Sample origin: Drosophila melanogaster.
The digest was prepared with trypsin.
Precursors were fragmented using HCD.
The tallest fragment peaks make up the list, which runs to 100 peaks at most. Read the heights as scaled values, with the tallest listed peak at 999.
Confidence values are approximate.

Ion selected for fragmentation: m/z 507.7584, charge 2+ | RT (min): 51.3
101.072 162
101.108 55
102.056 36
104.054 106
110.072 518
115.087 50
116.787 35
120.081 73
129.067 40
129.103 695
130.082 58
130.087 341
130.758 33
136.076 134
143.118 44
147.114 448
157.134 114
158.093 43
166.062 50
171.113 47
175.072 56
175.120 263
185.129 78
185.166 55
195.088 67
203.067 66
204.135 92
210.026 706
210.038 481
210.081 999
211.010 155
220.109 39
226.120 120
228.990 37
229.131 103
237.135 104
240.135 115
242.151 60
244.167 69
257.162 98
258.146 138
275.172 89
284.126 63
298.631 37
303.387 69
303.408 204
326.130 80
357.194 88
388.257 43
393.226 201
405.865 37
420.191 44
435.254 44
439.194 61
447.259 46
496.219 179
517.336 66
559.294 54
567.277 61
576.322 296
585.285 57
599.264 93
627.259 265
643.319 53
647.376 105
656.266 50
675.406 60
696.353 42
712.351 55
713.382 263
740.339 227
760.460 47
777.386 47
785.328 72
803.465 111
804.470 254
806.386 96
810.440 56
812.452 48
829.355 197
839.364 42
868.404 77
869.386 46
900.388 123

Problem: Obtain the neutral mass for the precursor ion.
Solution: The m/z less the proton mass (1.00728), all multiplied by 2, is 1013.502 Da.

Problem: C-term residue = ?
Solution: K, lysine.

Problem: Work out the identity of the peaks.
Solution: 101.072 -> Imm-Q, 101.108 -> Imm-K, 104.054 -> Imm-M, 110.072 -> Imm-H, 129.103 -> y(1)-H2O, 130.087 -> y(1)-NH3, 147.114 -> y(1), 175.072 -> a(2), 203.067 -> b(2), 257.162 -> y(2)-H2O, 258.146 -> y(2)-NH3, 275.172 -> y(2), 284.126 -> b(3)-H2O, 326.130 -> int. HGM, 357.194 -> y(6)^2, 388.257 -> y(3), 439.194 -> b(4), 496.219 -> b(5), 559.294 -> y(5)-NH3, 576.322 -> y(5), 599.264 -> a(6), 627.259 -> b(6), 696.353 -> y(6)-NH3, 712.351 -> a(7), 713.382 -> y(6), 740.339 -> b(7), 812.452 -> y(7), 868.404 -> b(8)

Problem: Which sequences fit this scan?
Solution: DSVHGMIQK, probability 0.99

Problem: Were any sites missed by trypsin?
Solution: No.

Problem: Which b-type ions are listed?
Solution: b2, b4, b5, b6, b7 and b8.